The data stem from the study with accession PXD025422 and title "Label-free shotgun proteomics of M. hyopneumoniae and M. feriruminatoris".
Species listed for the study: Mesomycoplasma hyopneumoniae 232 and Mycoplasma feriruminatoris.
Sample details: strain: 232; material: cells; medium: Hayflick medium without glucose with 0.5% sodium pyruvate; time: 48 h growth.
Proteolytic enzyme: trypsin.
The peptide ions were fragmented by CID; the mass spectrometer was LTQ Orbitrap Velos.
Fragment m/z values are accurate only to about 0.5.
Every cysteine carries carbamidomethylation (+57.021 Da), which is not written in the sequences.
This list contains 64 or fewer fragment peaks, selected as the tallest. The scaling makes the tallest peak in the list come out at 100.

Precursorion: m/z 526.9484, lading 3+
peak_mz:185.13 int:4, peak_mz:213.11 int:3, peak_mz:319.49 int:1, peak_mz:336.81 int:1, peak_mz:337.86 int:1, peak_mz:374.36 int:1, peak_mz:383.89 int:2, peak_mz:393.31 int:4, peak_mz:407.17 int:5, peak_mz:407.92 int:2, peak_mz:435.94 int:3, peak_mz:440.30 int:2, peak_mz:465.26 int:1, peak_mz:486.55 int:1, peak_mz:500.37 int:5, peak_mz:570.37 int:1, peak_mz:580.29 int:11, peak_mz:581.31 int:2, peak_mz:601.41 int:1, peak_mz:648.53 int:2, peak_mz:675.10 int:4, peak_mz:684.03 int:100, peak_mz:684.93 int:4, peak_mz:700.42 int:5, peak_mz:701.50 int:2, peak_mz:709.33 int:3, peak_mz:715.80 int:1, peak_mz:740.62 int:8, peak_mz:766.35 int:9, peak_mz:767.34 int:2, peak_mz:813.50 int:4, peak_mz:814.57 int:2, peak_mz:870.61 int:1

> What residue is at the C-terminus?
K, that is, lysine.

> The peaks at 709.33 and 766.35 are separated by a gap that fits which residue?
With a residue mass of 57.02, glycine (G) matches the gap of 57.02.

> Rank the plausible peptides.
VIARPYIGEDGNFK
Match probability: 0.99

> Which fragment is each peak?
465.26: y(4)
580.29: y(5)
709.33: y(6)
766.35: y(7)
648.53: y(11)++
684.03: y(12)++
740.62: y(13)++
213.11: b(2)
700.42: b(6)
813.50: b(7)
407.17: b(7)++
435.94: b(8)++
500.37: b(9)++
185.13: a(2)
581.31: y(5) 13C
701.50: b(6) 13C
767.34: y(7) 13C
814.57: b(7) 13C

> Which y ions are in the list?
y4, y5, y6, y7, y11, y12 and y13.

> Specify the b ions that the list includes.
b2, b6, b7, b8 and b9.

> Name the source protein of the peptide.
Phosphopentomutase (deoB, A0A223M9W8, Mesomycoplasma hyopneumoniae), residues 262 to 275.